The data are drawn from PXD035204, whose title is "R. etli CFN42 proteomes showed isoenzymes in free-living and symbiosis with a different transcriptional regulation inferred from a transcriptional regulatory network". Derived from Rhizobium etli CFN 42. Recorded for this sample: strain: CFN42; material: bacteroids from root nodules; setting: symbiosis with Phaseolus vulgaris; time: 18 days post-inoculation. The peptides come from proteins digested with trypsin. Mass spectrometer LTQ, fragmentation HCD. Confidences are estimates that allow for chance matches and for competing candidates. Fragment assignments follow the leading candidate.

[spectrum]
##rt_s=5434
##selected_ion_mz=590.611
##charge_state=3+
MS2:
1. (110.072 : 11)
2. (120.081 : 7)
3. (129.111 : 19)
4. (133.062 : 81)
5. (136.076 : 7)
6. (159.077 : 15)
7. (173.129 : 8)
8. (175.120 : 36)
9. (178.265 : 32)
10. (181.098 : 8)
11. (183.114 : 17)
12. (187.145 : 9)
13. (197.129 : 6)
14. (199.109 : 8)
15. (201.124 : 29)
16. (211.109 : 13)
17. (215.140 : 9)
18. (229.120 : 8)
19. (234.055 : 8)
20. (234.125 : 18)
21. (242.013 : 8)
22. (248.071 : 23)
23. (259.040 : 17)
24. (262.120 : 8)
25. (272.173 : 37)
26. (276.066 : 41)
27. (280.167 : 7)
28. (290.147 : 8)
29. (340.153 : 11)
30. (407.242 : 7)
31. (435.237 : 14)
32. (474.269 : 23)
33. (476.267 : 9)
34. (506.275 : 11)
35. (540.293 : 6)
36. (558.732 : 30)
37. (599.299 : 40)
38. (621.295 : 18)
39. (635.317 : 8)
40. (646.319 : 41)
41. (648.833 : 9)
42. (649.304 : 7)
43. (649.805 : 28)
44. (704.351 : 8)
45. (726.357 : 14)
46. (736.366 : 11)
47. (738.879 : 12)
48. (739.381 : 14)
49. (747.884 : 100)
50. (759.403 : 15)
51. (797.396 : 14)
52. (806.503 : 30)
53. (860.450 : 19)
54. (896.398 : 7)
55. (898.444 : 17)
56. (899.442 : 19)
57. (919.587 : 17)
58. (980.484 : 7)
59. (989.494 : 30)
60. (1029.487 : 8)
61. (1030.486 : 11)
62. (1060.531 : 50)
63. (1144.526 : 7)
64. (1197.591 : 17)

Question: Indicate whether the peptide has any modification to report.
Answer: Yes, it bears carbamidomethylation on C2.

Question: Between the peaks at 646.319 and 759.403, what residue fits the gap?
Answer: With a residue mass of 113.084, leucine or isoleucine (L/I) matches the gap of 113.084.

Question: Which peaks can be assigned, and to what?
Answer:
y1 +R 175.120
y2 +D 290.147
y4 +AI 474.269
y6 +GD 646.319
y7 +L 759.403
y8 +T 860.450
y9 +E 989.494
y10 +A 1060.531
y11 +H 1197.591
y11²⁺ 599.299
y12²⁺ +V 648.833
y14²⁺ +PT 747.884
b2 +DC[+57.0215] 276.066
y14-H2O²⁺ 738.879
a2 248.071
int(TV-CO) 173.129
int(PT-H2O) 181.098
int(TV-H2O) 183.114
int(TL-CO) 187.145
int(TL-H2O) 197.129
int(PT) 199.109
int(TV) 201.124
int(TL) 215.140
int(PTVH) 435.237
int(PTVHA) 506.275
int(PTVHAE) 635.317
immonium H 110.072
y14-H2O²⁺ isotope 739.381

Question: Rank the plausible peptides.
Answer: DC[+57.0215]PTVHAETLGDAIDR
Certainty: 99%
Probably co-isolated: EVEIGPNMTAGELHDR, 3+, precursor 589.95. Ions: b2 229.120, y4 540.293, y6 726.357, y7 797.396, y8 898.444, y9 1029.487